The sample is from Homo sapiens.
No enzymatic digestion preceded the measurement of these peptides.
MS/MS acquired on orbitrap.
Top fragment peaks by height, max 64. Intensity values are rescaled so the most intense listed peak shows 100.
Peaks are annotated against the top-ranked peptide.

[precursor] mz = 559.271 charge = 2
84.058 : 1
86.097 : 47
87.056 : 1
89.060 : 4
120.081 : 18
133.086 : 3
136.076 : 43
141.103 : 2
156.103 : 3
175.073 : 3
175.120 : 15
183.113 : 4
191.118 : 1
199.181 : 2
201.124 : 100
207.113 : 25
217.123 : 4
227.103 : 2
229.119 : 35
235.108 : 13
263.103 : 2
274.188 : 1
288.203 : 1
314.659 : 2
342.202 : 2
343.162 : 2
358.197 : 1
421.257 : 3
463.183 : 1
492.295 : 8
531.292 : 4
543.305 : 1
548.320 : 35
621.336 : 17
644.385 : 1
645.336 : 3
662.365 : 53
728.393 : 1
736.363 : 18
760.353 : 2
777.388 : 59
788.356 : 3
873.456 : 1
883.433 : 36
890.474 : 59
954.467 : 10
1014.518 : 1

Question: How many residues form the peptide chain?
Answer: A total of 9 residues.

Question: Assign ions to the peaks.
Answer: 120.081 imm(F), 136.076 imm(Y), 175.120 y1, 207.113 a2, 235.108 b2, 274.188 y2, 421.257 y3, 463.183 internal AFDE, 492.295 y4, 621.336 y5, 736.363 y6, 883.433 y7, 954.467 y8

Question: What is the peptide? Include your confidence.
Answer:
#1 YAFDEAFVR (0.99)

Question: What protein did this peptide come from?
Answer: Acidic fibroblast growth factor intracellular-binding protein (FIBP, O43427), residues 97 to 105.

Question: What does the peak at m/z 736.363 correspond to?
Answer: You are looking at y6 at m/z 736.363, which corresponds to the last 6 residues (DEAFVR), charge 1+.

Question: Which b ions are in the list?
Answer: b2.